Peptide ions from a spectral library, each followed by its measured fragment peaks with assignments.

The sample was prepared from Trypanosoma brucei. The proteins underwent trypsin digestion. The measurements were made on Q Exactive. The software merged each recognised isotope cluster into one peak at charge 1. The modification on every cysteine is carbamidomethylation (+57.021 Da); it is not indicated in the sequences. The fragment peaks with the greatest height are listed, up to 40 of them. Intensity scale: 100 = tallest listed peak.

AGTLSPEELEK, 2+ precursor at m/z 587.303
129.066	6	b2
129.102	12	y1-H2O
130.087	6	y1-NH3
136.076	8	?
147.113	13	y1
159.076	6	int GT
169.134	8	?
184.108	10	?
187.144	15	int TL-CO
197.128	6	int TL-H2O
201.123	9	int LS
210.025	7	?
212.103	19	b3-H2O
215.139	8	int TL
226.155	5	?
227.102	5	int PE
230.114	27	b3
254.150	5	?
258.145	6	y2-H2O
267.116	8	?
276.155	6	y2
297.193	27	?
299.135	5	?
325.188	8	b4-H2O
356.145	11	int PEE
389.240	9	y3
412.220	8	b5-H2O
443.176	6	int SPEE
469.229	10	int PEEL
518.283	12	y4
556.265	8	?
598.273	8	int PEELE
647.323	6	y5
744.378	96	y6
831.410	100	y7
880.435	5	b9-H2O
944.495	18	y8
984.487	9	?
1027.533	18	y9-H2O
1084.559	8	y10-H2O
ID confidence: secure

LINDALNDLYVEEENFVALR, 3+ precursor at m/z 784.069
102.056	12	E immonium
107.050	9	?
120.081	17	F immonium
136.076	44	Y immonium
137.035	27	?
175.120	22	y1
199.108	13	?
199.181	18	a2
227.103	19	?
227.175	8	b2
229.118	7	int DL
241.081	6	?
243.077	71	?
288.204	7	y2
301.114	7	int NDA
312.098	6	?
330.108	12	?
359.240	24	y3
414.197	12	int INDA
458.309	18	y4
527.283	7	b5
558.362	6	?
605.376	10	y5
686.417	6	?
719.421	21	y6
848.469	13	y7
869.434	12	b8
896.556	75	?
977.514	17	y8
978.502	8	?
987.500	7	?
1088.533	11	y9-H2O
1100.582	8	?
1106.547	42	y9
1121.525	6	?
1122.655	100	?
1205.626	19	y10
1322.759	7	?
1323.748	7	?
1368.667	8	y11
ID confidence: secure

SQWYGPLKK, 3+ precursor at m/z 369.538
105.066	76	?
107.050	9	?
129.103	69	y1-H2O
130.065	17	?
130.086	15	y1-NH3
132.081	20	?
136.076	83	Y immonium
147.113	26	y1
155.082	15	int GP
158.060	22	?
159.092	59	W immonium
164.034	9	?
170.060	13	?
181.061	25	?
183.150	9	?
199.072	9	b2-NH3
216.098	37	b2
243.175	13	y4²⁺
268.166	13	int GPL
270.124	20	?
275.208	27	y2
293.129	16	?
305.129	18	?
322.156	30	?
339.240	9	int PLK
388.292	13	y3
396.261	10	int GPLK
403.233	9	?
485.346	29	y4
520.220	9	?
537.244	14	?
542.367	100	y5
554.366	10	?
705.430	69	y6
717.430	15	?
846.491	14	?
874.484	19	y7-NH3
891.510	8	y7
1002.543	30	y8-NH3
1042.539	21	?
ID confidence: secure

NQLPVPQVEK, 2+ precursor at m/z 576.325
102.056	6	E immonium
129.066	7	?
129.102	13	y1-H2O
132.077	28	?
136.076	10	?
147.113	7	y1
173.092	5	?
175.119	6	?
197.129	18	int PV
201.087	9	?
209.056	8	?
215.139	35	?
226.082	32	b2-NH3
226.118	12	int PQ
243.109	81	b2
243.133	5	?
276.155	5	y2
293.161	5	?
296.158	8	?
321.157	4	?
325.187	14	int VPQ
333.177	14	?
339.166	7	b3-NH3
356.193	30	b3
375.225	9	y3
385.257	5	?
446.260	11	?
454.228	10	int PQVE
521.308	5	int PVPQV
600.336	100	y5
609.326	8	?
650.348	5	int PVPQVE
699.403	5	y6
710.372	22	?
796.457	86	y7
821.406	4	?
839.411	12	?
909.544	13	y8
910.436	26	?
1151.614	51	?
ID confidence: secure

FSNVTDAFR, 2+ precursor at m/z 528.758
102.055	6	?
110.072	9	?
120.081	100	F immonium
129.102	40	?
130.065	6	?
130.086	7	?
136.076	22	?
147.113	13	?
159.092	14	?
162.092	6	?
171.113	7	?
173.128	7	int VT-CO
175.119	24	y1
181.097	14	?
186.124	12	?
187.144	10	?
197.129	6	?
199.108	10	?
199.180	6	?
201.124	7	int VT
207.113	21	a2
215.140	8	?
233.129	7	?
235.107	8	b2
260.197	6	?
261.124	11	?
294.181	6	?
349.151	6	b3
393.225	25	y3
508.249	10	y4
517.257	9	?
518.254	11	?
609.298	49	y5
708.369	12	y6
744.390	7	?
747.416	27	?
794.399	7	?
822.409	30	y7
841.454	6	?
909.444	21	y8
ID confidence: secure